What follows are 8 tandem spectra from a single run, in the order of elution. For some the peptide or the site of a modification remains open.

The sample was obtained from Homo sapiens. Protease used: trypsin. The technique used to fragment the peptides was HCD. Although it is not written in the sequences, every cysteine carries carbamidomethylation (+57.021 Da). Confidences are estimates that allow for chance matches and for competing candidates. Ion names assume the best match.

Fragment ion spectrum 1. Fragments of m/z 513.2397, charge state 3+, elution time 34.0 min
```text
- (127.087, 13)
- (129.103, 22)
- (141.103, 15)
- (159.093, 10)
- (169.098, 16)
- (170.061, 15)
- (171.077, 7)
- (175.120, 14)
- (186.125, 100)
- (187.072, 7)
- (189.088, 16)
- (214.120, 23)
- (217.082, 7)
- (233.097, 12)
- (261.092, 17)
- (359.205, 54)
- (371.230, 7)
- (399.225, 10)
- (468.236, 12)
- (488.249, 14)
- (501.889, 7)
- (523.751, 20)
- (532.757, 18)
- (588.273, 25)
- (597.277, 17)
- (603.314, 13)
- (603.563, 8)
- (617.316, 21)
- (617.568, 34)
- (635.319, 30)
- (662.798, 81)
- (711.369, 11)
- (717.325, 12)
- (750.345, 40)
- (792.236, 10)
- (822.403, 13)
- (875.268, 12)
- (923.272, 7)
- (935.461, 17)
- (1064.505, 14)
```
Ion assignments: 175.120 = y1 +R, 359.205 = y3 +PS, 488.249 = y4 +Q[+0.9840], 635.319 = y5 +F, 750.345 = y6 +D, 935.461 = y8 +GK, 468.236 = y8^2+, 1064.505 = y9 +E, 532.757 = y9^2+, 597.277 = y10^2+ +E, 662.798 = y11^2+ +M, 214.120 = b2 +NV, 523.751 = y9-H2O^2+, 588.273 = y10-H2O^2+, 186.125 = a2, 187.072 = internal EG, 233.097 = internal ME-CO, 261.092 = internal ME
Peptide call: NVMEEGKDFQ[+0.9840]PSR
Probability correct: 99%

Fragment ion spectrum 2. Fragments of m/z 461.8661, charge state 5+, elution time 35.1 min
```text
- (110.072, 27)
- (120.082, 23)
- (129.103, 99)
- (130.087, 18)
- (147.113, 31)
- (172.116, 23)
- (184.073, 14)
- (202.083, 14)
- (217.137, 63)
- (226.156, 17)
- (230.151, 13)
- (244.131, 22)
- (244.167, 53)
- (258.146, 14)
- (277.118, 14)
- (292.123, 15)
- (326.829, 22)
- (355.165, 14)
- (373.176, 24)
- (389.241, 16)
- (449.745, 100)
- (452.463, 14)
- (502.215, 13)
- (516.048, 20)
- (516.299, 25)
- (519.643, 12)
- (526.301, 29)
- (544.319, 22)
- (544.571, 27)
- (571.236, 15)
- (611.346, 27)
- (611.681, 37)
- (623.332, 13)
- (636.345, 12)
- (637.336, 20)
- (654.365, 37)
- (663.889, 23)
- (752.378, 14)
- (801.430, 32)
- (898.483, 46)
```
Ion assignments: 147.113 = y1 +K, 244.167 = y2 +P, 663.889 = y12^2+, 611.346 = y16^3+, 129.103 = y1-H2O, 130.087 = y1-NH3, 226.156 = y2-H2O, 217.137 = a2, 258.146 = internal GLS, 110.072 = immonium H, 120.082 = immonium F, 611.681 = y16^3+ M+1
Peptide call: MLTKFETKSARVKGLSFHPK
Probability correct: 60%

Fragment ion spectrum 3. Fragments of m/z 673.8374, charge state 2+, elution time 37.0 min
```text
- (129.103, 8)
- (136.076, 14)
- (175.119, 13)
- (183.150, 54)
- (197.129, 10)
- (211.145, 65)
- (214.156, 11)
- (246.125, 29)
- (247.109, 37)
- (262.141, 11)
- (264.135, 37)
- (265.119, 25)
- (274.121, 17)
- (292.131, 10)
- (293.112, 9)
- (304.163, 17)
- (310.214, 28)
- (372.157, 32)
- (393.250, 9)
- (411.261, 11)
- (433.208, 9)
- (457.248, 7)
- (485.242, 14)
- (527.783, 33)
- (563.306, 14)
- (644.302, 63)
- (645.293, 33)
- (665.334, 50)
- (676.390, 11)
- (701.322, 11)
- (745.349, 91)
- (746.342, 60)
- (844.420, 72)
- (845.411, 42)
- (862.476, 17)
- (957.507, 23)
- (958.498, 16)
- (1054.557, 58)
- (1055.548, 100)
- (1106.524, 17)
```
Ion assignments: 175.119 = y1 +R, 304.163 = y2 +E, 433.208 = y3 +E, 644.302 = y5 +PN, 745.349 = y6 +T, 844.420 = y7 +V, 957.507 = y8 +L, 1054.557 = y9 +P, 527.783 = y9^2+, 293.112 = b2 +Q[+0.9840]Y, 372.157 = b3-H2O, 485.242 = b4-H2O, 265.119 = a2, 310.214 = internal PLV, 411.261 = internal PLVT, 136.076 = immonium Y
Peptide call: Q[+0.9840]YPLVTPNEER
Probability correct: 85%
Other contenders: QYPLVTPNEER isolated at M+1 (confidence 10%)
The extra dalton could be deamidation or an isotope peak.

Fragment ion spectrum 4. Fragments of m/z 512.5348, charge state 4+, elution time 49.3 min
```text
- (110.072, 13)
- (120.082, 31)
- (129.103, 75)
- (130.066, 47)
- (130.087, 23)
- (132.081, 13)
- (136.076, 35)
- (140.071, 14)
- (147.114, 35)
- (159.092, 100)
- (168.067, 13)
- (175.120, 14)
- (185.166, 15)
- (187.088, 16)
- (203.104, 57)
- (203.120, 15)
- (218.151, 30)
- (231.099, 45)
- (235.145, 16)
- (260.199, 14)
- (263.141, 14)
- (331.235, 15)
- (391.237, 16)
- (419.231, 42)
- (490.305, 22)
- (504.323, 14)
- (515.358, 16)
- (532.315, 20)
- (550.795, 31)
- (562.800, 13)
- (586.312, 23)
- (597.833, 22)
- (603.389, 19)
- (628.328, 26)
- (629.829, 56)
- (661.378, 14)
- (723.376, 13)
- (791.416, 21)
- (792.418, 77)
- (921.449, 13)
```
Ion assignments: 147.114 = y1 +K, 218.151 = y2 +A, 331.235 = y3 +L, 515.358 = y5 +AL, 550.795 = y10^2+, 586.312 = y11^2+ +A, 629.829 = y12^2+ +S, 391.237 = b3 +VKY, 490.305 = b4 +V, 603.389 = b5 +I, 129.103 = y1-H2O, 130.087 = y1-NH3, 597.833 = y12-CH4SO^2+, 504.323 = internal KYVI, 110.072 = immonium H, 136.076 = immonium Y, 159.092 = immonium W
Peptide call: VKYVIWSADM[+15.9949]SHVALLAK
Probability correct: 99%

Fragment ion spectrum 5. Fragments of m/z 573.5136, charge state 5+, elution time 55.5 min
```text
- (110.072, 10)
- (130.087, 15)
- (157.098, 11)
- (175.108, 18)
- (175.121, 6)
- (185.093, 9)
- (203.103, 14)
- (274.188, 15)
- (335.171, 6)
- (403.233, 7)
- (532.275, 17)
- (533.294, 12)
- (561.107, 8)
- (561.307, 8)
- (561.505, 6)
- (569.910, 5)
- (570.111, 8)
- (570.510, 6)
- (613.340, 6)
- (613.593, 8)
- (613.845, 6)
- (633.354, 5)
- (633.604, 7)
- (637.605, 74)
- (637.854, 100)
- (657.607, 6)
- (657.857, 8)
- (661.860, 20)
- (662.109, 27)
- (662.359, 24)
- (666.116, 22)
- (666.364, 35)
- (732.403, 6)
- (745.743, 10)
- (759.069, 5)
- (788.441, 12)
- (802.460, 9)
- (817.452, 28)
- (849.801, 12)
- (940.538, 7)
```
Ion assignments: 175.121 = y1 +R, 274.188 = y2 +V, 403.233 = y3 +E, 532.275 = y4 +E, 335.171 = y5^2+ +H, 633.354 = y10^2+, 745.743 = y17^3+, 788.441 = y18^3+ +K, 817.452 = y19^3+ +S, 849.801 = y20^3+ +P, 203.103 = b2 +TT, 732.403 = b18^3+, 185.093 = b2-H2O, 175.108 = a2, 569.910 = prec-H2O^5+, 570.111 = prec-NH3^5+, 110.072 = immonium H
Peptide call: TTNPSKYIRFIYNRVVLEHEEVR
Probability correct: 99%

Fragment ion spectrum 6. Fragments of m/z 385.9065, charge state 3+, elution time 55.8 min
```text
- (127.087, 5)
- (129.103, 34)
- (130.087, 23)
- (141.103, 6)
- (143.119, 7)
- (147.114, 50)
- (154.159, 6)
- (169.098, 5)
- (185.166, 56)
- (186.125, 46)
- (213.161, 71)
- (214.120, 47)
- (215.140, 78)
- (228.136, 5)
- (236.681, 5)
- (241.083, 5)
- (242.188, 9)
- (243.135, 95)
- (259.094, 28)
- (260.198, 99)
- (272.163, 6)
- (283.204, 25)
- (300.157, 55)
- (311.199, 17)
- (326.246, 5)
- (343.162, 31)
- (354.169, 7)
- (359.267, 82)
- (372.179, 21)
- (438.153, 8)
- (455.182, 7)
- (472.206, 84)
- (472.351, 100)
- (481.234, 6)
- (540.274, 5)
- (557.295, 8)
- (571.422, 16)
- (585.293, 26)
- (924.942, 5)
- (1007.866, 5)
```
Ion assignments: 147.114 = y1 +K, 260.198 = y2 +L, 359.267 = y3 +V, 472.351 = y4 +I, 236.681 = y4^2+, 571.422 = y5 +V, 214.120 = b2 +NV, 343.162 = b3 +E, 472.206 = b4 +E, 585.293 = b5 +L, 129.103 = y1-H2O, 130.087 = y1-NH3, 242.188 = y2-H2O, 455.182 = b4-NH3, 186.125 = a2, 557.295 = a5, 185.166 = internal LV-CO, 213.161 = internal LV, 215.140 = internal EL-CO, 241.083 = internal EE-H2O, 243.135 = internal EL, 259.094 = internal EE, 326.246 = internal LVI, 354.169 = internal EEL-H2O, 372.179 = internal EEL
Peptide call: NVEELVIVLK
Probability correct: 99%

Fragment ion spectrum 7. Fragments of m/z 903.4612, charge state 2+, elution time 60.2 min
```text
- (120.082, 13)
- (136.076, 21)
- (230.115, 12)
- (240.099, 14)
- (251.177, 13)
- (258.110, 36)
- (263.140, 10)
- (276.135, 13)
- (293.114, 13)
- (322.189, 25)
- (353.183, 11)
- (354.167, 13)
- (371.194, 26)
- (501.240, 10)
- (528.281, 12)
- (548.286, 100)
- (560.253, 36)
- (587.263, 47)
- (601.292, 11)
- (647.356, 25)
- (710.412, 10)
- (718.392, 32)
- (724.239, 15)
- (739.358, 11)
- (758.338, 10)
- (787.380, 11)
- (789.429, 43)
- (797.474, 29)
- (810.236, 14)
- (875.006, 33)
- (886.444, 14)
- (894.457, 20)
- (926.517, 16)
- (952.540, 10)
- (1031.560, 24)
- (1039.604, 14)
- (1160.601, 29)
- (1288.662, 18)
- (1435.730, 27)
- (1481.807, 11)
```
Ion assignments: 322.189 = y2 +FR, 548.286 = y4 +PE, 647.356 = y5 +V, 718.392 = y6 +A, 789.429 = y7 +A, 1031.560 = y9 +Q[+0.9840]L, 1160.601 = y10 +E, 1288.662 = y11 +Q, 1435.730 = y12 +F, 258.110 = b2 +QE, 371.194 = b3 +I, 240.099 = b2-H2O, 353.183 = b3-H2O, 354.167 = b3-NH3, 501.240 = b4-NH3, 758.338 = b6-NH3, 230.115 = a2, 894.457 = prec-H2O^2+, 276.135 = internal FQ, 120.082 = immonium F
Peptide call: QEIFQEQ[+0.9840]LAAVPEFR
Probability correct: 99%

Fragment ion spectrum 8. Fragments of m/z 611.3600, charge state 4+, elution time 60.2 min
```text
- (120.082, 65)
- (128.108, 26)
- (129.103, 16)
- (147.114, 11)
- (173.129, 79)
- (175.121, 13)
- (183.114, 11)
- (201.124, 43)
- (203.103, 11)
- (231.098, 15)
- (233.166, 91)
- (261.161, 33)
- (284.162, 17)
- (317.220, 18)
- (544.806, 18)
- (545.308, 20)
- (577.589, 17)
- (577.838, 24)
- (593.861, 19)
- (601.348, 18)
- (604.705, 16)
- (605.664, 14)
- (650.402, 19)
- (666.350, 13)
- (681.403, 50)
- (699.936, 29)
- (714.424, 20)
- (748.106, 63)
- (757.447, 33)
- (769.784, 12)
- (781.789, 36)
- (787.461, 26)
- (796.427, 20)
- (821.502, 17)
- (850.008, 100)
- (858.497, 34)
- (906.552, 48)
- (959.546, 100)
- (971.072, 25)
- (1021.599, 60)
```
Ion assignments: 175.121 = y1 +R, 593.861 = y10^2+, 650.402 = y11^2+ +I, 699.936 = y12^2+ +V, 757.447 = y13^2+ +D, 821.502 = y14^2+ +K, 850.008 = y15^2+ +G, 906.552 = y16^2+ +I, 604.705 = y16^3+, 971.072 = y17^2+ +E, 1021.599 = y18^2+ +T, 681.403 = y18^3+, 714.424 = y19^3+ +V, 748.106 = y20^3+ +T, 781.789 = y21^3+ +T, 201.124 = b2 +VT, 183.114 = b2-H2O, 284.162 = b3-H2O, 173.129 = a2, 203.103 = internal TT, 231.098 = internal TE, 120.082 = immonium F
Peptide call: VTTVTEIGKDVIGLRISPLQFR
Probability correct: 99%